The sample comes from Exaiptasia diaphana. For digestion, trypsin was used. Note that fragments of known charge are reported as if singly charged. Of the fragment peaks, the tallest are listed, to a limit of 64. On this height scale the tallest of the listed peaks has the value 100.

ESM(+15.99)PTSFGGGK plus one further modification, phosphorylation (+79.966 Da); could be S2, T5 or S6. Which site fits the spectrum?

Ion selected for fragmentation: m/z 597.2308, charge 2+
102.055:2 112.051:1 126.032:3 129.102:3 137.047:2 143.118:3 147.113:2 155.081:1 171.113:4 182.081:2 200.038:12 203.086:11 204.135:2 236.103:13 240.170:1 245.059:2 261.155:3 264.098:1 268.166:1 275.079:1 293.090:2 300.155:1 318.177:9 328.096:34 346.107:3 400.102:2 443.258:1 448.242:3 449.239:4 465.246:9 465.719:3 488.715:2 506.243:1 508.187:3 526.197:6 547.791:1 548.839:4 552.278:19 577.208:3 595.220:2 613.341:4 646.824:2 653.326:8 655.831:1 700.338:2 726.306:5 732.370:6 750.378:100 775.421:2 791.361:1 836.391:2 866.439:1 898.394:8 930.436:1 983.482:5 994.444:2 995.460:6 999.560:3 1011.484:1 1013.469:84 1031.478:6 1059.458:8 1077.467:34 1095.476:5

The signal assigned to y(7) at 653.326 and y(8) at 750.378 is compatible with S2 and not with T5. With the modification on S2 there is a fit to y(6) at 552.278, y(7) at 653.326 and y(8) at 750.378; with it on S6 there is not. Modification site S2, peptide ES(+79.97)M(+15.99)PTSFGGGK.

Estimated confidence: almost certain
Annotation:
m/z 102.055: a(1)
m/z 129.102: y(1)-H2O
m/z 147.113: y(1)
m/z 204.135: y(2)
m/z 261.155: y(3)
m/z 318.177: y(4)
m/z 346.107: b(3)-H3PO4
m/z 465.246: y(5)
m/z 552.278: y(6)
m/z 653.326: y(7)
m/z 732.370: y(8)-H2O
m/z 750.378: y(8)